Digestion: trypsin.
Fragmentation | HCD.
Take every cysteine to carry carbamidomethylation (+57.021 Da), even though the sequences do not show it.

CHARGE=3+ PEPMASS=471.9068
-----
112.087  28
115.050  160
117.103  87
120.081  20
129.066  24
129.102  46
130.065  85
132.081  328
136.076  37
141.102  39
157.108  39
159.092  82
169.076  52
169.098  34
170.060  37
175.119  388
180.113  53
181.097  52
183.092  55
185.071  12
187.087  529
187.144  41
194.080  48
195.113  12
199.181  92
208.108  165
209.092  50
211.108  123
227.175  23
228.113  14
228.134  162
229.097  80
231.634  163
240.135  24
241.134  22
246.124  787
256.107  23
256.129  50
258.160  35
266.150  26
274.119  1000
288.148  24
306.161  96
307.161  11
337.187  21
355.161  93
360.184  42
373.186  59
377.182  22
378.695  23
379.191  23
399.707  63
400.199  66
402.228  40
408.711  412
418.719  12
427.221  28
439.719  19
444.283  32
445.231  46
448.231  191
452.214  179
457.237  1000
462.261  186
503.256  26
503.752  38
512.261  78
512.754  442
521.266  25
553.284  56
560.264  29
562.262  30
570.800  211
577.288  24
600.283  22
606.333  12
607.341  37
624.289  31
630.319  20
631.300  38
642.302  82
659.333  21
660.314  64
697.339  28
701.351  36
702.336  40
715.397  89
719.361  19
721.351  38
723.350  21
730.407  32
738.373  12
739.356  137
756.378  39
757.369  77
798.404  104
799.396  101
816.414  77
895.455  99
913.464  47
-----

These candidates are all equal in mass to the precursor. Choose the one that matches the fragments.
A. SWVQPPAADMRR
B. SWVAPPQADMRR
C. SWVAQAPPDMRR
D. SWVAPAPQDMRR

The answer is A.

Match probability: 99%
Ion assignments: y1 (175.119); y3 (462.261); y3(2+) (231.634); y4 (577.288); y6 (719.361); y6(2+) (360.184); y7 (816.414); y7(2+) (408.711); y8 (913.464); y8(2+) (457.237); y9(2+) (521.266); y10(2+) (570.800); b2 (274.119); b3 (373.186); y1-18 (157.108); y3-17 (445.231); y4-17 (560.264); y5-18 (630.319); y5-17 (631.300); y6-18 (701.351); y6-17 (702.336); y7-18 (798.404); y7-17 (799.396); y7-18(2+) (399.707); y7-17(2+) (400.199); y8-18 (895.455); y8-18(2+) (448.231); y9-18(2+) (512.261); y9-17(2+) (512.754); b2-18 (256.107); a2 (246.124); PA-28 internal (141.102); PA internal (169.098); PP internal (195.113); VQ internal (228.134); PAA internal (240.135); PPA internal (266.150); MR internal (288.148); PPAA internal (337.187); PAAD internal (355.161); PPAAD internal (452.214); PAADMR internal (642.302); immonium R-17 (112.087); immonium W (159.092)